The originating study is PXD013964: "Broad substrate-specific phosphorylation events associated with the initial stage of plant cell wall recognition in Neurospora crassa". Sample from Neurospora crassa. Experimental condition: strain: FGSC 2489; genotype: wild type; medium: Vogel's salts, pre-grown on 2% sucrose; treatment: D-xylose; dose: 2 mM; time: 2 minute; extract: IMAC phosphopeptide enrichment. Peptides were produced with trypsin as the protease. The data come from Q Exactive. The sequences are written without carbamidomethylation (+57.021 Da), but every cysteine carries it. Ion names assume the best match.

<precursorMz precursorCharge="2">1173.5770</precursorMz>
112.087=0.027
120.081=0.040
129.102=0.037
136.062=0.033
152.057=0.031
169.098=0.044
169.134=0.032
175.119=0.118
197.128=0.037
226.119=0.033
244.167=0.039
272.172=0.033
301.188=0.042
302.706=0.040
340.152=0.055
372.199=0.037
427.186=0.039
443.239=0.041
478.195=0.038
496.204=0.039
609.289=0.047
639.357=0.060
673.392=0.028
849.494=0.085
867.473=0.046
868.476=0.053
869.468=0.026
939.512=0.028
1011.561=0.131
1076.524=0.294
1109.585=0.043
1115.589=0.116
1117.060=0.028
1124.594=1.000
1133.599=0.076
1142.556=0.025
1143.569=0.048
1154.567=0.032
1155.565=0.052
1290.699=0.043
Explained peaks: 175.119 (y1 +R) | 340.152 (b3 +[-17.0265]-QDL) | 427.186 (b4 +S) | 372.199 (y4-98) | 443.239 (y5-98) | 639.357 (y7-98) | 849.494 (y9-98) | 1011.561 (y20-98(2+)) | 496.204 (b5-18) | 609.289 (b6-18) | 1124.594 (prec-98(2+)) | 169.134 (internal PV-28) | 197.128 (internal PV) | 112.087 (imm R-17)
Shortlist: {"[-17.0265]-QDLSSINSISSQRPLPVAGAS[+79.9663]R": "very likely"}
Molecular formula: C95H161N30O37P; Theoretical neutral mass: 2345.1377 Da; Cleavages seen: 3 of 21; Species: Neurospora crassa; Measured neutral mass: 2345.139 Da